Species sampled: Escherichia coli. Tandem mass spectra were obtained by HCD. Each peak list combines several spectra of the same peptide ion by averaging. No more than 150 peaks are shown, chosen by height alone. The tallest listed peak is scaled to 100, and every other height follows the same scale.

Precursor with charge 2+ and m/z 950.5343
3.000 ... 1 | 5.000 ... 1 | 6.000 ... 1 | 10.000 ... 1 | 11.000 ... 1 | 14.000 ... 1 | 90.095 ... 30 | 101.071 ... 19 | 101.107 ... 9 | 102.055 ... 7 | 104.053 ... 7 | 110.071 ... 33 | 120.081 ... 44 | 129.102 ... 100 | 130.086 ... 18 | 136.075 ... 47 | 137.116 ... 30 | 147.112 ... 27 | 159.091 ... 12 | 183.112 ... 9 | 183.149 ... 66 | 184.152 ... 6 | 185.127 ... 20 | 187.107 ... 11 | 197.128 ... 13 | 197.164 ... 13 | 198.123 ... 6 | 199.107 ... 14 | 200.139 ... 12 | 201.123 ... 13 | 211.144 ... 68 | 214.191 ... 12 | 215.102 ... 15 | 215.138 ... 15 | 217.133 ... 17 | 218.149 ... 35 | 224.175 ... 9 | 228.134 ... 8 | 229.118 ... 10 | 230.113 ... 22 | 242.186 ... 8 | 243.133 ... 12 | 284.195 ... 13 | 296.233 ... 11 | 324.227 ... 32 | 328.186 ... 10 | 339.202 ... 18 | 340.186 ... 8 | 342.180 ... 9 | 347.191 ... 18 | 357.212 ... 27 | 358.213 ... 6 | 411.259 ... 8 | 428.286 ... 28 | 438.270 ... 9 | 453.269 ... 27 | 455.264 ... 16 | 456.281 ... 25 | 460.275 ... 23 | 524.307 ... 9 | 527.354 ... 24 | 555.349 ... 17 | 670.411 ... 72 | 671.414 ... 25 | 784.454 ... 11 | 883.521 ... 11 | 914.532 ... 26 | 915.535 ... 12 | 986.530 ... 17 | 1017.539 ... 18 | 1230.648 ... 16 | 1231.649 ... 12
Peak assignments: 147.112 y_1 +K, 218.149 y_2 +A, 347.191 y_3 +E, 460.275 y_4 +I, 670.411 y_6 +PL, 914.532 y_8 +PF, 1017.539 y_9 +C, 242.186 b_2 +KL, 357.212 b_3 +D, 456.281 b_4 +V, 555.349 b_5 +V, 784.454 b_7 +TQ, 883.521 b_8 +V, 986.530 b_9 +C, 1230.648 b_11 +PF, 129.102 y_1-H2O, 130.086 y_1-NH3, 200.139 y_2-H2O, 201.123 y_2-NH3, 224.175 b_2-H2O, 339.202 b_3-H2O, 340.186 b_3-NH3, 438.270 b_4-H2O, 101.107 a_1, 214.191 a_2, 428.286 a_4, 527.354 a_5, 324.227 internal PLI, 328.186 internal LDV, 342.180 internal PFP, 358.213 internal FPL, 453.269 internal PLIE, 455.264 internal PFPL, 524.307 internal PLIEA, 101.071 immonium Q, 102.055 immonium E, 120.081 immonium F, 671.414 y_6 iso1, 915.535 y_8 iso1, 1231.649 b_11 iso1
Match: KLDVVTQVCPFPLIEAK [99%]
Mods: none
Intensity explained: 62%
Taxon: Escherichia coli
Stretches of unproven order: K1-L2, T6-Q7, P10-F11, P12-L13